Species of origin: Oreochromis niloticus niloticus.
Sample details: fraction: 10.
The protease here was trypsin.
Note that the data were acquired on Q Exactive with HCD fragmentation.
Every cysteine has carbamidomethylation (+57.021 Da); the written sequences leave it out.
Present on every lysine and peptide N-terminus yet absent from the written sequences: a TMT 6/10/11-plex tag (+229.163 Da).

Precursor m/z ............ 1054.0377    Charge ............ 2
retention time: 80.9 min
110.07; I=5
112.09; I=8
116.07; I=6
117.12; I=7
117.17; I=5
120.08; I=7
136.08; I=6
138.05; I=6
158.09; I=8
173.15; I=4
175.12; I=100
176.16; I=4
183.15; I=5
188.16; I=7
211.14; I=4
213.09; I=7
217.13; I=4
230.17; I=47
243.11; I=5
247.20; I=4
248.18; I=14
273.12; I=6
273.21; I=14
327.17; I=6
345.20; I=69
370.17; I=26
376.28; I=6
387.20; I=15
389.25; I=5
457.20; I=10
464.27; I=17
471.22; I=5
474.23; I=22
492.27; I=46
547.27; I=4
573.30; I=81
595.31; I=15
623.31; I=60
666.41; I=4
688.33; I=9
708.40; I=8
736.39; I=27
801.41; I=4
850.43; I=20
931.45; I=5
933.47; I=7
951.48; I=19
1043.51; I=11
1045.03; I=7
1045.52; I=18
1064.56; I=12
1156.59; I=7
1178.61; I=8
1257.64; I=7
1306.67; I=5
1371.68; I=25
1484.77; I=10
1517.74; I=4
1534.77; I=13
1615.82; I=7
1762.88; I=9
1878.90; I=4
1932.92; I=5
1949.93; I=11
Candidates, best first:
- DFMINTINQLDVSPDR | 0.99
Mods: only the fixed ones | Molecular formula: C88[13C]4H148N23[15N]O30S | Error: -0.5 ppm | Intensity explained: 85% | Bond coverage: 14 of 15 | Organism: Oreochromis niloticus | Residues the ladder does not order: P14-D15
Interpreted peaks: 112.09 -> R-NH3 immonium; 120.08 -> F immonium; 158.09 -> y1-NH3; 175.12 -> y1; 213.09 -> internal-PD; 230.17 -> cleaved tag; 243.11 -> internal-NQ; 273.12 -> y2-NH3; 345.20 -> b1; 370.17 -> y3-NH3; 387.20 -> y3; 457.20 -> y4-NH3; 464.27 -> a2; 471.22 -> internal-NQLD; 474.23 -> y4; 492.27 -> b2; 573.30 -> y5; 595.31 -> a3; 623.31 -> b3; 688.33 -> y6; 708.40 -> a4; 736.39 -> b4; 801.41 -> y7; 850.43 -> b5; 933.47 -> b6-H2O; 951.48 -> b6; 1043.51 -> y9; 1045.03 -> parent-H2O++; 1045.52 -> parent-NH3++; 1064.56 -> b7; 1156.59 -> y10; 1178.61 -> b8; 1257.64 -> y11; 1306.67 -> b9; 1371.68 -> y12; 1484.77 -> y13; 1517.74 -> b11-NH3; 1534.77 -> b11; 1615.82 -> y14; 1762.88 -> y15